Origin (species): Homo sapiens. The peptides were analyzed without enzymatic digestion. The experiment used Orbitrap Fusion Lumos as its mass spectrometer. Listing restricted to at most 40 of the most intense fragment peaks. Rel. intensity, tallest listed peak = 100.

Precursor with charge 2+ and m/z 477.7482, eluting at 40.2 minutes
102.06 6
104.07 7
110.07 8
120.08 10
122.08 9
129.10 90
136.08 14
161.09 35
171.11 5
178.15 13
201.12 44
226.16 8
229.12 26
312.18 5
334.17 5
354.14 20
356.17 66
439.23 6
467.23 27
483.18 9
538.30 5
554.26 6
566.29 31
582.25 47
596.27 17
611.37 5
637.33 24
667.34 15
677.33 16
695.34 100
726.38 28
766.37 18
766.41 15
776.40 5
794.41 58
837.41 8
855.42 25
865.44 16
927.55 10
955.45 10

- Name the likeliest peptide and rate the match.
  VETDHIVAA
Chance of being right: 98%

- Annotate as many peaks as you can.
  imm. E (102.06), imm. H (110.07), y2 (161.09), int(VA) (171.11), a2 (201.12), b2 (229.12), int(TDH) (354.14), int(TDHI) (467.23), int(ETDH) (483.18), a5 (554.26), b5 (582.25), a6 (667.34), b6-H2O (677.33), b6 (695.34), y7 (726.38), a7 (766.41), b7-H2O (776.40), b7 (794.41), y8-H2O (837.41), y8 (855.42), b8 (865.44)